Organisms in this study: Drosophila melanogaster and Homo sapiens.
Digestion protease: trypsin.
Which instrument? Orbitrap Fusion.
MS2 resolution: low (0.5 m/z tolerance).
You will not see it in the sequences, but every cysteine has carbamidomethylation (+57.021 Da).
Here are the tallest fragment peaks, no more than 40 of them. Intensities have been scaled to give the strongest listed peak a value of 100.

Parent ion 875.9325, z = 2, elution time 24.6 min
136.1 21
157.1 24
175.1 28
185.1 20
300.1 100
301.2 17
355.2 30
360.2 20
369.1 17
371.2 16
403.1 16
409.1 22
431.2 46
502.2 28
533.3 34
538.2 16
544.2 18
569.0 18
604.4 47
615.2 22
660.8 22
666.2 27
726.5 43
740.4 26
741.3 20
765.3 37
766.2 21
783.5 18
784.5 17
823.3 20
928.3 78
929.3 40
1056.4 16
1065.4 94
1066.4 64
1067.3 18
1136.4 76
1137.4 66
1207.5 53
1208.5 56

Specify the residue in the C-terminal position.
R (arginine).

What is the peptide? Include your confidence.
ALDMLAAHYVQEAYR
Match confidence: 0.99

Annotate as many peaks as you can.
mz,ion
300.1,b3
1065.4,y8
928.3,y7
1136.4,y9
1137.4,y9 isotope
1066.4,y8 isotope
1207.5,y10
604.4,y10++
431.2,b4
726.5,y12++
929.3,y7 isotope
765.3,y6
533.3,y8++
175.1,y1
666.2,y5
157.1,a2 or y1-H2O
615.2,b6
409.1,y3
660.8,y11++
766.2,y6 isotope
136.1,imm Y
185.1,b2
823.3,b8
569.0,y9++
544.2,b5
538.2,y4
403.1,a4

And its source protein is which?
Ctr9, isoform A (Ctr9, Q7K0X3, Drosophila melanogaster), residues 85 to 99.